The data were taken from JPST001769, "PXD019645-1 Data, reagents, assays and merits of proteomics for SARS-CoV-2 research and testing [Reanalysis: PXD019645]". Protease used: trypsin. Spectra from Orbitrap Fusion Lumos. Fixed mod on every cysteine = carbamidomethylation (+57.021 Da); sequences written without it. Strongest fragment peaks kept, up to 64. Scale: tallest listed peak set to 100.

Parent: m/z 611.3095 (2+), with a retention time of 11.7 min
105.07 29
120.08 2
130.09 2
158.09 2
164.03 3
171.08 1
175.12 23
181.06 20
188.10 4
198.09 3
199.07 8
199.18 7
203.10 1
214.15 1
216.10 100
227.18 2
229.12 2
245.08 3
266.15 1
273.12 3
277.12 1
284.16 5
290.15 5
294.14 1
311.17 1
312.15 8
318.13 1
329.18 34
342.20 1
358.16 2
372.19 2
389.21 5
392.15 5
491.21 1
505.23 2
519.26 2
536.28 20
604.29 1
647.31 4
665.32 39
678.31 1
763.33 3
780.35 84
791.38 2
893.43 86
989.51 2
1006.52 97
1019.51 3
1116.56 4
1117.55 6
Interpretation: SQLIDEFVDR - 0.99
Formula: C53H84N14O19
Backbone bonds with an ion: 8 of 9
Neutral mass: 1220.604 Da
What each peak is:
175.12,y1
290.15,y2
389.21,y3
536.28,y4
665.32,y5
780.35,y6
893.43,y7
1006.52,y8
216.10,b2
329.18,b3
158.09,y1-17
273.12,y2-17
372.19,y3-17
519.26,y4-17
647.31,y5-18
763.33,y6-17
1116.56,y9-18
1117.55,y9-17
198.09,b2-18
199.07,b2-17
311.17,b3-18
312.15,b3-17
188.10,a2
199.18,int(LI-28)
227.18,int(LI)
229.12,int(ID)
245.08,int(DE)
277.12,int(EF)
342.20,int(LID)
358.16,int(IDE)
392.15,int(DEF)
491.21,int(DEFV)
505.23,int(IDEF)
120.08,immonium F